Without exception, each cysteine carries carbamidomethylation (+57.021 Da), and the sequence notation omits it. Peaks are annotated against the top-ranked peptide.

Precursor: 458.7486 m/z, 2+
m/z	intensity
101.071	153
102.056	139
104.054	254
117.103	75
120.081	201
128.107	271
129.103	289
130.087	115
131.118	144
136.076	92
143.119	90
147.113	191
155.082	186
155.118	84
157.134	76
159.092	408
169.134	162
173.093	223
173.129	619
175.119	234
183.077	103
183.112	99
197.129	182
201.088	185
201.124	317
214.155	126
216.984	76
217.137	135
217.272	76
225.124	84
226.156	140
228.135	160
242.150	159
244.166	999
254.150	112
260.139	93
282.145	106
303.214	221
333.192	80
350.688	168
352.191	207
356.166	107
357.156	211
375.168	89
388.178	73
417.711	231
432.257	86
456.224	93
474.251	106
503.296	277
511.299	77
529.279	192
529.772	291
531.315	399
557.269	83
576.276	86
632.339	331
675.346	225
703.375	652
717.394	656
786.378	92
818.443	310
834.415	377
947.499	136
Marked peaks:
147.113	y1 +K
333.192	y2 +W
576.276	y4 +DQ
675.346	y5 +V
242.150	b2 +LQ
129.103	y1-18
130.087	y1-17
786.378	y6-17
225.124	b2-17
214.155	a2
101.071	imm(Q)
159.092	imm(W)
Best match: LQVDQWK (90%)
Modified residues: none
Molecular formula: C42H65N11O12
Error: +1.3 ppm
Cleavages seen: 4 of 6
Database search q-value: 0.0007
Taxon: Homo sapiens
Stretches of unproven order: L1-Q2, D4-Q5
Likely interfering peptide: EAVQLMAEAEKR (3+), giving y1 175.119, b2 201.088, y2 303.214, y3 432.257, y4 503.296, y5 632.339, y6 703.375, y7 834.415, y8 947.499

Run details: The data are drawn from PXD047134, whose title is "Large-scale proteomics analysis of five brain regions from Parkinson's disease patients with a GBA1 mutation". Organism: Homo sapiens. Proteins were subjected to digestion with trypsin. For these measurements the instrument was Q Exactive HF and fragmentation was done by HCD.